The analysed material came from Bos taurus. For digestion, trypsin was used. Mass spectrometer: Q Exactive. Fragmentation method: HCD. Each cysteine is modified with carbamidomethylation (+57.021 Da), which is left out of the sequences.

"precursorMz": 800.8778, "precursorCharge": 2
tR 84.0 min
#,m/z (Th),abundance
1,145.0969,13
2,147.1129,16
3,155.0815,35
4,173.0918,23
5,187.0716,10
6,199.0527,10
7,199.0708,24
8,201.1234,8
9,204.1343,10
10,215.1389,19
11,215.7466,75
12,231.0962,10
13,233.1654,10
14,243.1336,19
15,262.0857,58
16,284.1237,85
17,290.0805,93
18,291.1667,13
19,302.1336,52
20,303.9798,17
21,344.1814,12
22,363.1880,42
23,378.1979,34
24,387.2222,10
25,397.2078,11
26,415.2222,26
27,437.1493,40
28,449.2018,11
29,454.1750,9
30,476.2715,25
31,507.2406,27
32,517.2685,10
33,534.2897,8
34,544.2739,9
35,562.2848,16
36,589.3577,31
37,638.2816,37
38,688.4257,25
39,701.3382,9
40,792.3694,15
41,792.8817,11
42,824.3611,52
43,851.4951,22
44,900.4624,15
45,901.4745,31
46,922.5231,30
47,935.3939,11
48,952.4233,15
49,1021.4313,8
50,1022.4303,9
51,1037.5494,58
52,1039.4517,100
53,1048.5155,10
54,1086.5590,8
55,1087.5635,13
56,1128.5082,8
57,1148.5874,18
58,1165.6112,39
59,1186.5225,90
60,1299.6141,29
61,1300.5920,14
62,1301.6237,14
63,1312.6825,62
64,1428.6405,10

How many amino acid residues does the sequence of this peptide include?
14 residues long.

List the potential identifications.
ATELFSQWMESSGK (prob. 90%)

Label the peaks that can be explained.
1039.4517 y9
1186.5225 y10
284.1237 b3-H2O
824.3611 y7
302.1336 b3
638.2816 y6
155.0815 b2-H2O
378.1979 y4
1299.6141 y11
507.2406 y5
415.2222 b4
173.0918 b2
243.1336 internal-EL
215.1389 internal-EL-CO
562.2848 b5
147.1129 y1
952.4233 y8
291.1667 y3
145.0969 a2
344.1814 internal-TEL
935.3939 y8-NH3
397.2078 b4-H2O
231.0962 internal-TE
204.1343 y2
387.2222 a4
1428.6405 y12
544.2739 b5-H2O
1022.4303 y9-NH3
1021.4313 y9-H2O
534.2897 a5

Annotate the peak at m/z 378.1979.
mz=378.1979; ion=y4; description=the last 4 residues (SSGK), charge 1+

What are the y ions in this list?
y1, y2, y3, y4, y5, y6, y7, y8, y9, y10, y11 and y12.

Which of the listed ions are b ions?
b2, b3, b4 and b5.

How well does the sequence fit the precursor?
The theoretical value, m/z 800.8692, yields a relative error of +10.7 ppm.